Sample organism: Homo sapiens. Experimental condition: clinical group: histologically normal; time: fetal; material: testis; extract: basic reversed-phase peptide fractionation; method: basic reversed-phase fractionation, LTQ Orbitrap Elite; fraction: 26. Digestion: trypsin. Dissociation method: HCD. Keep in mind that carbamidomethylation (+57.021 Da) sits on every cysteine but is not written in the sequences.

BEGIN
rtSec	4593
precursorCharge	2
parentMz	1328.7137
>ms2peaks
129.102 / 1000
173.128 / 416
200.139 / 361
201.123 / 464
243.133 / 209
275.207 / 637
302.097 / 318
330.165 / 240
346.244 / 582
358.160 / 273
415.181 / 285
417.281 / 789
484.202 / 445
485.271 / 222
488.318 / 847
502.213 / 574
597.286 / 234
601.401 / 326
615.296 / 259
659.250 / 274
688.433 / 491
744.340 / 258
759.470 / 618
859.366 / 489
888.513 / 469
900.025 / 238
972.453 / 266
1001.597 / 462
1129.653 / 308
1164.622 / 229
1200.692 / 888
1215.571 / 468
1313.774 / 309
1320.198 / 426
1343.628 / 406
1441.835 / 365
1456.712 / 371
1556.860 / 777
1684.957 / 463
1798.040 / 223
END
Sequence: SLEGDLEDLKDQIAQLEASLAAAKK (confident, 99%)
Modified residues: none; Monoisotopic mass: 2655.3967 Da; Precursor error: +6.1 ppm; Backbone bonds with an ion: 21 of 24; Protein's organism: Homo sapiens
Fragment assignments: 275.207 = y2, 346.244 = y3, 417.281 = y4, 488.318 = y5, 601.401 = y6, 688.433 = y7, 759.470 = y8, 888.513 = y9, 1001.597 = y10, 1129.653 = y11, 1200.692 = y12, 1313.774 = y13, 1441.835 = y14, 1556.860 = y15, 1684.957 = y16, 1798.040 = y17, 201.123 = b2, 330.165 = b3, 502.213 = b5, 615.296 = b6, 744.340 = b7, 859.366 = b8, 972.453 = b9, 1215.571 = b11, 1343.628 = b12, 1456.712 = b13, 129.102 = y1-H2O, 484.202 = b5-H2O, 597.286 = b6-H2O, 173.128 = a2, 1320.198 = precursor-NH3^2, 200.139 = internal-AK, 243.133 = internal-LE, 302.097 = internal-EGD, 358.160 = internal-DLE, 415.181 = internal-LEGD, 485.271 = internal-LKDQ